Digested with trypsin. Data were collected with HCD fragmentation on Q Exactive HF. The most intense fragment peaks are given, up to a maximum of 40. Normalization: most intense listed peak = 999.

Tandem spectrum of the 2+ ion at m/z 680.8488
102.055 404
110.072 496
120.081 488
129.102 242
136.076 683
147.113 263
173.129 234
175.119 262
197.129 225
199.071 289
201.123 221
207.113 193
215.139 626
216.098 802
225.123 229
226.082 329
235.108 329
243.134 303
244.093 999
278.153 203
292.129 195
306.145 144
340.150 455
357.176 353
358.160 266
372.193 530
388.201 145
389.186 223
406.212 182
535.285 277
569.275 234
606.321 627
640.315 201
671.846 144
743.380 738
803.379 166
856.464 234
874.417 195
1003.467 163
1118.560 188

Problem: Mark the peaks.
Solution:
175.119	y1
535.285	y5
606.321	y6
743.380	y7
372.193	y7 2+
856.464	y8
1118.560	y10
243.134	b2
358.160	b3
225.123	b2-H2O
340.150	b3-H2O
102.055	a1
215.139	a2
671.846	precursor-H2O 2+
110.072	H immonium
120.081	F immonium

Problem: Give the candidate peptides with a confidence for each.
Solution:
1. EIDFLHASSVSR (confidence 0.99)
Further peaks fit a co-eluting peptide: NELEAYAYQMK/2 at m/z 680.32, with y1 147.113, b2 244.093, y2 278.153, b3 357.176, y3 406.212, y4 569.275, y5 640.315, y6 803.379, y7 874.417